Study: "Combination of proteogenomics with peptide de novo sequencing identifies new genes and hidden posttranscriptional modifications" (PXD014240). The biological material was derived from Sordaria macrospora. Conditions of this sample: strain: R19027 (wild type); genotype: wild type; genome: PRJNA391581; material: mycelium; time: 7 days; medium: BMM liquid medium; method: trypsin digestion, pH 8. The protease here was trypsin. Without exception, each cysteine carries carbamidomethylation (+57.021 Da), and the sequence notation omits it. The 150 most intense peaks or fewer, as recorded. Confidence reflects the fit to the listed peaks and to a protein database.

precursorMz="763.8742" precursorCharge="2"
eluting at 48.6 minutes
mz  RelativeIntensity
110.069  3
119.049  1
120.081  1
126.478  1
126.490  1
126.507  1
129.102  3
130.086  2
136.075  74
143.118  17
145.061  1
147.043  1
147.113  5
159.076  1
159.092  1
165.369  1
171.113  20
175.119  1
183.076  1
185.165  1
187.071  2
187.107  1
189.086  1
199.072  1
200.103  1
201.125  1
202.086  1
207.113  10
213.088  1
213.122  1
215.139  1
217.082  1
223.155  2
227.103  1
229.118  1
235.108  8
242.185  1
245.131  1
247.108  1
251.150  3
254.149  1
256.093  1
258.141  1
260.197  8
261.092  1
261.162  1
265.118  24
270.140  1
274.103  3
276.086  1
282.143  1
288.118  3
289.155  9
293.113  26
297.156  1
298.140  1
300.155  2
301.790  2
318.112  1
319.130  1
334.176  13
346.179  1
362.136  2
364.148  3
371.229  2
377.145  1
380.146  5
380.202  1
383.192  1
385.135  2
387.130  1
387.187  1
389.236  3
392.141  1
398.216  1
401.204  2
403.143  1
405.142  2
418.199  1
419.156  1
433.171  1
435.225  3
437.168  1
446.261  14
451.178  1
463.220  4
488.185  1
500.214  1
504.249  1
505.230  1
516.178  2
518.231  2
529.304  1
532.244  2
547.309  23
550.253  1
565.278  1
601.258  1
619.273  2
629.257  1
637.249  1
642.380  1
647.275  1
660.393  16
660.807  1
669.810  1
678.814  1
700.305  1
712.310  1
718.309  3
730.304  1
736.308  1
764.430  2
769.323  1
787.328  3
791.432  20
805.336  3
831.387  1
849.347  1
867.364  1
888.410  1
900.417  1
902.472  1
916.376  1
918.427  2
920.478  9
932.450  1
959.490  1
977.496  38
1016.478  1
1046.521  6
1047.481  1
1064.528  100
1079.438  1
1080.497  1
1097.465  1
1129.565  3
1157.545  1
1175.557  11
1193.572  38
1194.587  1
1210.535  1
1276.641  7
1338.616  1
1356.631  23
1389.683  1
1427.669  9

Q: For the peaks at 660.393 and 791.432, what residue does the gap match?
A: Gap 131.039: methionine (M), residue mass 131.040.

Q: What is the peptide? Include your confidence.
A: VAYESGEMLTGELK
Reliability: 0.99

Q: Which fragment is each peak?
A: 129.102 -> y1-H2O; 130.086 -> y1-NH3; 136.075 -> immonium Y; 143.118 -> a2; 145.061 -> SG internal; 147.113 -> y1; 159.076 -> TG internal; 171.113 -> b2; 187.071 -> GE internal; 189.086 -> ES-CO internal; 199.072 -> ES-H2O internal; 207.113 -> AY-CO internal; 215.139 -> LT internal; 217.082 -> ES internal; 235.108 -> AY internal; 242.185 -> y2-H2O; 245.131 -> ML internal; 256.093 -> ESG-H2O internal; 260.197 -> y2; 261.092 -> EM internal; 265.118 -> YE-CO internal; 274.103 -> ESG internal; 282.143 -> GEL-H2O internal; 288.118 -> TGE internal; 293.113 -> YE internal; 300.155 -> GEL internal; 318.112 -> GEM internal; 334.176 -> b3; 346.179 -> MLT internal; 362.136 -> YES-H2O internal; 364.148 -> AYE internal; 371.229 -> y3-H2O; 380.146 -> YES internal; 389.236 -> y3; 401.204 -> LTGE internal; 403.143 -> ESGE internal; 405.142 -> SGEM internal; 435.225 -> a4; 437.168 -> YESG internal; 446.261 -> y4; 463.220 -> b4; 532.244 -> b5-H2O; 547.309 -> y5; 550.253 -> b5; 642.380 -> y6-H2O; 660.393 -> y6; 669.810 -> y12-H2O++; 718.309 -> b7-H2O; 736.308 -> b7; 791.432 -> y7; 849.347 -> b8-H2O; 902.472 -> y8-H2O; 920.478 -> y8; 959.490 -> y9-H2O; 977.496 -> y9; 1046.521 -> y10-H2O; 1064.528 -> y10; 1175.557 -> y11-H2O; 1193.572 -> y11; 1338.616 -> y12-H2O; 1356.631 -> y12; 1427.669 -> y13

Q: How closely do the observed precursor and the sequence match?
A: Calc. m/z 763.8740, error +0.3 ppm.